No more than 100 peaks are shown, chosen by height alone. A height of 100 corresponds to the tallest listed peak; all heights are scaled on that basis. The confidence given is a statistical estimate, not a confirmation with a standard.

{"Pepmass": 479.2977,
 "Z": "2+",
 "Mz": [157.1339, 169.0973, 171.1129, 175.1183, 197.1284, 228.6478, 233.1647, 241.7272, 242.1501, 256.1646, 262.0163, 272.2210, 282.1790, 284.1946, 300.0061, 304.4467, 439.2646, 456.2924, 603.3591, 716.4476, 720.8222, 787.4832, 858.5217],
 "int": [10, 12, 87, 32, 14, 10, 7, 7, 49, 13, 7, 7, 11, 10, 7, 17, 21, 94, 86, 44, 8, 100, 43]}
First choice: VAALFPALR (prob. 99%)
Molecular formula: C46H76N12O10; Theoretical neutral mass: 956.5807 Da; Precursor mass error: +0.1 ppm; Share of listed intensity explained: 86%; Backbone bonds with an ion: 6 of 8; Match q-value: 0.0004; From protein: Sequestosome-1 (SQSTM1, Q13501); Protein positions: 51-59; Organism: Homo sapiens; Precursor neutral mass: 956.581 Da; Order not fixed by the main ion series: P6-L8
What each peak is: 175.1183: y1, 456.2924: y4, 228.6478: y4++, 603.3591: y5, 716.4476: y6, 787.4832: y7, 858.5217: y8, 171.1129: b2, 242.1501: b3, 439.2646: y4-NH3, 169.0973: int PA, 256.1646: int AAL, 282.1790: int PAL

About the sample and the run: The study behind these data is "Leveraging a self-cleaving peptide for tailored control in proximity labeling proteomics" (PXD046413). The sample was sourced from Homo sapiens. Conditions of this sample: material: cells; extract: streptavidin pull-down of biotinylated proteins. Peptides were produced with trypsin as the protease. What were the spectra measured on? Q Exactive HF. Multiply charged fragments may be listed at their singly charged m/z, since the data were charge-deconvoluted.